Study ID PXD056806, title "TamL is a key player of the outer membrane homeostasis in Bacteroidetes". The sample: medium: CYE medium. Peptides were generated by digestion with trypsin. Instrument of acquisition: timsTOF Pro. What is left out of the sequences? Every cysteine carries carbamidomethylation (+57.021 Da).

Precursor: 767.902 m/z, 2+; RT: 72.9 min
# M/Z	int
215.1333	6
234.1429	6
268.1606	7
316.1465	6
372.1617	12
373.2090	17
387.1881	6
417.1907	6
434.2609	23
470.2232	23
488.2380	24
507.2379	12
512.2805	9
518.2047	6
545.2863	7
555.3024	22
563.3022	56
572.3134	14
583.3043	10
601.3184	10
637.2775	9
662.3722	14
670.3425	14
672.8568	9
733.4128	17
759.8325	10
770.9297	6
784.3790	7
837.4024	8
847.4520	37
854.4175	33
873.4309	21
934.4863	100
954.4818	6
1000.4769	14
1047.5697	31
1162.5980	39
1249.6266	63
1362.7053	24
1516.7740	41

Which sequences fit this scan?
1) ATISDLSNAVESLSK (99%)

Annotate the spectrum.
y2 (234.1429), b3-H2O (268.1606), b4 (373.2090), internal AVES (387.1881), y4 (434.2609), b5-H2O (470.2232), b5 (488.2380), y5-H2O (545.2863), y5 (563.3022), b6-H2O (583.3043), b6 (601.3184), y6 (662.3722), b7-H2O (670.3425), y13-H2O(2+) (672.8568), y7 (733.4128), b8-H2O (784.3790), y8 (847.4520), b9 (873.4309), y9 (934.4863), b10-H2O (954.4818), y10 (1047.5697), y11 (1162.5980), y12 (1249.6266), y13 (1362.7053)